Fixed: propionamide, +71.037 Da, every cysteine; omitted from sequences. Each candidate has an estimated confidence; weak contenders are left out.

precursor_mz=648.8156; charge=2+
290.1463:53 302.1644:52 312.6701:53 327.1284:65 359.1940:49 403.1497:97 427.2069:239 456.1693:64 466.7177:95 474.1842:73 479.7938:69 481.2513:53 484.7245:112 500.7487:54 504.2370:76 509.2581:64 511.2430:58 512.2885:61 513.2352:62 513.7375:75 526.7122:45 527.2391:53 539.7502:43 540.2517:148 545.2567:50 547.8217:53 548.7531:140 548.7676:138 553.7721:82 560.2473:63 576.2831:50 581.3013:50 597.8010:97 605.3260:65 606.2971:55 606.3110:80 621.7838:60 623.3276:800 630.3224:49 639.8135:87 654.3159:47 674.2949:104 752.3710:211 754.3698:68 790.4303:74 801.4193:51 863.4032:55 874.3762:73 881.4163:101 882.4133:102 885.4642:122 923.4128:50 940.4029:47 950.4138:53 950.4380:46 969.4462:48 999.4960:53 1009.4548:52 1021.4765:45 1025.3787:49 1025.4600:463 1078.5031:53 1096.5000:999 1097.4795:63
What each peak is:
mz,ion
290.1463,y2 +DR
427.2069,y3 +H
623.3276,y5 +PV
752.3710,y6 +E
881.4163,y7 +E
484.7245,y8(2+) +S
1025.4600,y9 +G
513.2352,y9(2+)
1096.5000,y10 +A
548.7531,y10(2+)
545.2567,b6
674.2949,b7 +E
504.2370,b10(2+) +PVH
605.3260,y5-H2O
606.2971,y5-NH3
863.4032,y7-H2O
950.4380,y8-H2O
1078.5031,y10-H2O
539.7502,y10-H2O(2+)
540.2517,y10-NH3(2+)
527.2391,b6-H2O
639.8135,parent-H2O(2+)
513.7375,y9(2+) M+1
882.4133,y7 M+1
Rank 1: TVAGSEEPVHDR
Estimated confidence: 99%
PTMs: none; Mass error: +4.7 ppm; Organism: Homo sapiens; Neutral mass: 1295.617 Da; Order not fixed by the main ion series: T1-V2, P8-V9, D11-R12

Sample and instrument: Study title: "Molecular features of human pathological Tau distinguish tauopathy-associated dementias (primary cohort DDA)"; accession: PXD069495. Sample organism: Homo sapiens. The sample: material: cerebral cortex; clinical group: Alzheimer disease; extract: sarkosyl-insoluble fraction. Cleaved with trypsin. Tandem mass spectra were obtained on timsTOF Pro.